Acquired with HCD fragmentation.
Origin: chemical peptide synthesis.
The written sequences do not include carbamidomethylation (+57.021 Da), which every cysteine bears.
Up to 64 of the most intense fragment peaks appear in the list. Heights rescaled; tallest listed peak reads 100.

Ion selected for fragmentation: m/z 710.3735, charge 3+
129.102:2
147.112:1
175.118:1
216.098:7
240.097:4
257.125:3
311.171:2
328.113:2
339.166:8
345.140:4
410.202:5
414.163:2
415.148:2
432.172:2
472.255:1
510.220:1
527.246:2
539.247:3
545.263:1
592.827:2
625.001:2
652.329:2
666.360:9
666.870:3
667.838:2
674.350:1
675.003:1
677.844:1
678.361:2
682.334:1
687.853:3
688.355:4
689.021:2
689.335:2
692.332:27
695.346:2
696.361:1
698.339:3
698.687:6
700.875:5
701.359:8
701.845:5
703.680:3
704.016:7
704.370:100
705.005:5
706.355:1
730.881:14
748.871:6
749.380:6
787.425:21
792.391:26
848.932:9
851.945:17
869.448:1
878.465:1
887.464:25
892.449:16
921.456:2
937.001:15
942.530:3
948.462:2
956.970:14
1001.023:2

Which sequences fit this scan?
1. QQVAELEFQLGDRAQQIR: very strong, 99%

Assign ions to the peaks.
175.118 (y1), 240.097 (b2-NH3), 257.125 (b2), 339.166 (b3-NH3), 410.202 (b4-NH3), 472.255 (y8(2+)), 539.247 (b5-NH3), 592.827 (y10(2+)), 625.001 (y16(3+)), 652.329 (b6-NH3), 666.360 (y11(2+)), 704.370 (prec-H2O(3+)), 730.881 (y12(2+)), 748.871 (b13-H2O(2+)), 787.425 (y13(2+)), 851.945 (y14(2+)), 869.448 (y7-NH3), 878.465 (y15-H2O(2+)), 887.464 (y15(2+)), 921.456 (b16(2+)), 937.001 (y16(2+)), 1001.023 (y17(2+))